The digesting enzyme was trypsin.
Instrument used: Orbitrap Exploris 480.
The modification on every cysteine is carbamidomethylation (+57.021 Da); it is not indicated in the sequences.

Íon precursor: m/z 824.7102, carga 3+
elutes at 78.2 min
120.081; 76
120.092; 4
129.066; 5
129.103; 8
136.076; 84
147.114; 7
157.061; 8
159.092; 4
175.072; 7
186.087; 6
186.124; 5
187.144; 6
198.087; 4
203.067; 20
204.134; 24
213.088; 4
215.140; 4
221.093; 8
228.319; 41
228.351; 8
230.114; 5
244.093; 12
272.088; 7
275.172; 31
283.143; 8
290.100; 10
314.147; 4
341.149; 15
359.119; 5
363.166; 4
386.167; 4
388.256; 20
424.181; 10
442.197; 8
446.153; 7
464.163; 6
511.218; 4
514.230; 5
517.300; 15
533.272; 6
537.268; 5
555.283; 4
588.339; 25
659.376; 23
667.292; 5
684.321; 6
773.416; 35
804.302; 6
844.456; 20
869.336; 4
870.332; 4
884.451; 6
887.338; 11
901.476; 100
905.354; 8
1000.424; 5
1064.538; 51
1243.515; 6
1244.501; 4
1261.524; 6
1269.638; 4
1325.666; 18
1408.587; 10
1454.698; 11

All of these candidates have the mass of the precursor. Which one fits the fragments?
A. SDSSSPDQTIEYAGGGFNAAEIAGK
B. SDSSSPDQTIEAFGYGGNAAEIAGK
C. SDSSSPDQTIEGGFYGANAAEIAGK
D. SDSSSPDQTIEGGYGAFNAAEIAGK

Answer: C (SDSSSPDQTIEGGFYGANAAEIAGK).

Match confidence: very high
Ion assignments: 120.081 (imm. F); 129.066 (int GA); 129.103 (y_1-H2O); 136.076 (imm. Y); 147.114 (y_1); 175.072 (a_2); 186.087 (int AN); 186.124 (y_2-H2O); 187.144 (int TI-CO); 203.067 (b_2); 204.134 (y_2); 213.088 (int PD); 215.140 (int TI); 221.093 (int YG); 230.114 (int QT); 244.093 (int DQ); 272.088 (b_3-H2O); 275.172 (y_3); 290.100 (b_3); 314.147 (int GANA); 341.149 (int PDQ); 359.119 (b_4-H2O); 386.167 (int NAAE); 388.256 (y_4); 442.197 (int PDQT); 446.153 (b_5-H2O); 464.163 (b_5); 517.300 (y_5); 555.283 (int PDQTI); 588.339 (y_6); 659.376 (y_7); 684.321 (int PDQTIE); 773.416 (y_8); 804.302 (b_8); 844.456 (y_9); 884.451 (y_10-NH3); 887.338 (b_9-H2O); 901.476 (y_10); 905.354 (b_9); 1000.424 (b_10-H2O); 1064.538 (y_11); 1243.515 (b_13-H2O); 1244.501 (b_13-NH3); 1261.524 (b_13); 1325.666 (y_14); 1408.587 (b_14); 1454.698 (y_15)